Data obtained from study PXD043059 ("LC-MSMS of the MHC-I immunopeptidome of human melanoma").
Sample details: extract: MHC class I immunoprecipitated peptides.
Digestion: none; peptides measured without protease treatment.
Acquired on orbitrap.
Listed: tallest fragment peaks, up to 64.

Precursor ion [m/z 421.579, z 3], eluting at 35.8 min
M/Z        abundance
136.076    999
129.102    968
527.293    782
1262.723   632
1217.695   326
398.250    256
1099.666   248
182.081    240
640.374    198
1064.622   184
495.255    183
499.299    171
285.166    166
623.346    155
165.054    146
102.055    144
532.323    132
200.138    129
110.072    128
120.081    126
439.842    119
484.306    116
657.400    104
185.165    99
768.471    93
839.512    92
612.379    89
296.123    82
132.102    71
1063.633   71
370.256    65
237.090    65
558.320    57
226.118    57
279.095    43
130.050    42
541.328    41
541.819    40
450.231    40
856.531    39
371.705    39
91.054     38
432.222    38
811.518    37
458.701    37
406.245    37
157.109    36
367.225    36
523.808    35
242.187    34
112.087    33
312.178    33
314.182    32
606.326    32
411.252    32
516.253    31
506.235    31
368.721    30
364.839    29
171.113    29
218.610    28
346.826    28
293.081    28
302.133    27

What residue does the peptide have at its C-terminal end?
That is tyrosine (Y).

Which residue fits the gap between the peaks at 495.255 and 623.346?
Gap 128.091: lysine (K), residue mass 128.095.

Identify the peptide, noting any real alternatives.
RQLELKAKNY 99%

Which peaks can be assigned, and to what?
imm. E	102.055
imm. R-NH3	112.087
imm. Y	136.076
y1	182.081
internal-KA	200.138
internal-LK	242.187
y2-NH3	279.095
b2	285.166
y2	296.123
y5²⁺	312.178
internal-AKN	314.182
y6²⁺	368.721
a3	370.256
b3	398.250
b7-H2O²⁺	411.252
b8²⁺	484.306
y4	495.255
a4	499.299
b4	527.293
b9-H2O²⁺	532.323
b9²⁺	541.328
y5-NH3	606.326
a5	612.379
y5	623.346
b5	640.374
b6	768.471
a7	811.518
b7	839.512
b9-H2O	1063.633
b9-NH3	1064.622
precursor	1262.723

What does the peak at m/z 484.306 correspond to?
That peak, m/z 484.306, is b8²⁺: the first 8 residues (RQLELKAK), charge 2+.

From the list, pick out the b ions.
b2, b3, b4, b5, b6, b7, b8 and b9.